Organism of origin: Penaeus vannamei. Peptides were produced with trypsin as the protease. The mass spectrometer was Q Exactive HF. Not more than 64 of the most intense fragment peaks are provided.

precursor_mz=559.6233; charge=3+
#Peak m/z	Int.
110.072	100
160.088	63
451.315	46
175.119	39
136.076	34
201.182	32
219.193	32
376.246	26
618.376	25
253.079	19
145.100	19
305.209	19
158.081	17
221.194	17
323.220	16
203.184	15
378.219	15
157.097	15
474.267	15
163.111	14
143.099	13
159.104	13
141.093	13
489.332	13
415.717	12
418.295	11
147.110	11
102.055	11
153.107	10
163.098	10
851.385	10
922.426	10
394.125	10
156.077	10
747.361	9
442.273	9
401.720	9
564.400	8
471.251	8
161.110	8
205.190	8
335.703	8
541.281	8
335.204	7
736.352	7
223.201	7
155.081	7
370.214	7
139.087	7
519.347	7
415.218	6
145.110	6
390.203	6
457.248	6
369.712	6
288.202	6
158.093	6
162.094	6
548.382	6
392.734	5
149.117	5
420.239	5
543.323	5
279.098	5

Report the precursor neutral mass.
In daltons, 1675.848, from (m/z − 1.00728) × 3.

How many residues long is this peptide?
12 residues.

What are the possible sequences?
1) (+304.21)-AIEHADFDGIER, 99%

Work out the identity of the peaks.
{"175.119": "y1", "474.267": "y4", "736.352": "y6", "851.385": "y7", "922.426": "y8", "376.246": "b1", "489.332": "b2", "618.376": "b3", "378.219": "b4^2+", "471.251": "b6^2+", "158.093": "y1-NH3", "457.248": "y4-NH3", "102.055": "imm(E)", "110.072": "imm(H)", "305.209": "tag ion"}